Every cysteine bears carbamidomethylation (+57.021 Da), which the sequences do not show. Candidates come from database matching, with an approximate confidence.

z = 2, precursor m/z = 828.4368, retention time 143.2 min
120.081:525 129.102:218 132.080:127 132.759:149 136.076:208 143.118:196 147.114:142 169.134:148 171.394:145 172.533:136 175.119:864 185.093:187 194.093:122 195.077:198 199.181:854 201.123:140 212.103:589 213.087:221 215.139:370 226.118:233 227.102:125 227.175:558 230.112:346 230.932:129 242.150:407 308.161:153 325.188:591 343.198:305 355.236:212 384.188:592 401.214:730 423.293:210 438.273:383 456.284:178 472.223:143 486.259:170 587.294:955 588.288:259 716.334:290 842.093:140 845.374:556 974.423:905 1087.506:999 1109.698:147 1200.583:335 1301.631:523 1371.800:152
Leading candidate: LLQTLIEEEWPER, secure, 99%
Formula: C75H118N18O24
Explained intensity: 72%
Protein match: ATP-dependent RNA helicase RhlB (rhlB, B4F1V3)
Species: Proteus mirabilis
Stretches of unproven order: P11-E12
Fragment assignments: 1087.506 y8, 587.294 y4, 974.423 y7, 175.119 y1, 199.181 a2, 401.214 y3, 384.188 y3-NH3, 325.188 internal LQT-H2O, 212.103 internal QT-H2O, 227.175 b2, 845.374 y6, 1301.631 y10, 242.150 internal LQ, 438.273 b4-H2O, 215.139 internal TL, 230.112 internal QT, 1200.583 y9, 343.198 internal LQT, 716.334 y5, 355.236 b3, 456.284 b4, 227.102 internal PE

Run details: Species listed for the study: Candida albicans and Proteus mirabilis HI4320. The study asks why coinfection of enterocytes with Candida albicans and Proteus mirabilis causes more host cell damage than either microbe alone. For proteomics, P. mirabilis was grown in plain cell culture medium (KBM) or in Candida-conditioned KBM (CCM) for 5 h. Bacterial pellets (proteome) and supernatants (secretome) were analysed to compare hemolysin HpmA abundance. Experimental condition: strain: HI4320; medium: KBM cell culture medium; treatment: none (unconditioned medium); time: 5 h. The digesting enzyme was trypsin. The instrument used was Q Exactive HF.